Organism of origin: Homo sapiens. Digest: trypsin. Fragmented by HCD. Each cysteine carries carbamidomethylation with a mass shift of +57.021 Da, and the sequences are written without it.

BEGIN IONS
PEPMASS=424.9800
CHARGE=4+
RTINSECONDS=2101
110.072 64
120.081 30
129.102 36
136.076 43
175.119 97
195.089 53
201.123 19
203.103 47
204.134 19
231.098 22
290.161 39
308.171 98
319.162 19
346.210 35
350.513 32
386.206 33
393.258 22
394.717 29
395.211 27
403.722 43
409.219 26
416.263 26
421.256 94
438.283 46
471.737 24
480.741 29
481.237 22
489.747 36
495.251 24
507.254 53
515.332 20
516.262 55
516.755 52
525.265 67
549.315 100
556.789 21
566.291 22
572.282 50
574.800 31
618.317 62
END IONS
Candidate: HGILQVAGDDRFGRR
Reliability: 0.99
Next best: -
Precursor mass error: -0.5 ppm | Explained intensity: 65% | Bond coverage: 9 of 14 | Taxon: Homo sapiens | Neutral mass: 1695.891 Da
Peak assignments: 110.07 -> Imm-H; 120.08 -> Imm-F; 175.12 -> y1; 195.09 -> b2; 290.16 -> b3-H2O; 308.17 -> b3; 346.21 -> y5^2+; 350.51 -> y9^3+; 393.26 -> a4; 394.72 -> y6-H2O^2+; 395.21 -> y6-NH3^2+; 403.72 -> y6^2+; 421.26 -> b4; 480.74 -> y8-H2O^2+; 481.24 -> y8-NH3^2+; 489.75 -> y8^2+; 516.26 -> y9-H2O^2+; 516.76 -> y9-NH3^2+; 525.27 -> y9^2+; 549.32 -> b5; 566.29 -> y10-NH3^2+; 574.80 -> y10^2+